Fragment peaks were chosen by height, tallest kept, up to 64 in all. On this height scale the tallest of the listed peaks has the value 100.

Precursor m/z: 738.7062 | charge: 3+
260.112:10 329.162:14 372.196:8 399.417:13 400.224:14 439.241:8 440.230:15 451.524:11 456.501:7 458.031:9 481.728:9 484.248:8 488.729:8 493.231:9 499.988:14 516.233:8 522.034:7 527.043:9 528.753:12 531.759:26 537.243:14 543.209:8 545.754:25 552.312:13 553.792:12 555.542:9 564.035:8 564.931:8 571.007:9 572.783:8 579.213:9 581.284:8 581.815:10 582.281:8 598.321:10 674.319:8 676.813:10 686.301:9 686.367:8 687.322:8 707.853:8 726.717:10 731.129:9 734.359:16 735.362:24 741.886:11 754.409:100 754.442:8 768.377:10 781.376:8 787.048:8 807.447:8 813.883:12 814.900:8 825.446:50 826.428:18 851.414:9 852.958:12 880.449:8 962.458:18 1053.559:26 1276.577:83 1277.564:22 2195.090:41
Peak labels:
mz,ion
481.728,b10++
537.243,b12-NH3++
545.754,b12++
552.312,y4
553.792,y10-H2O++
581.284,b13++
598.321,y11++
734.359,b8
754.409,y6
781.376,b17++
825.446,y7
962.458,b10
1053.559,y9
1276.577,b14
Possible peptides:
1. ANSGHPGLPMGAADIATTLYTR (90%)
Formula: C95H152N28O31S
Intensity explained: 42%
Species: Brucella abortus

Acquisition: The biological source of the sample is Brucella abortus. Protease used: trypsin. Tandem mass spectra were obtained on timsTOF Pro.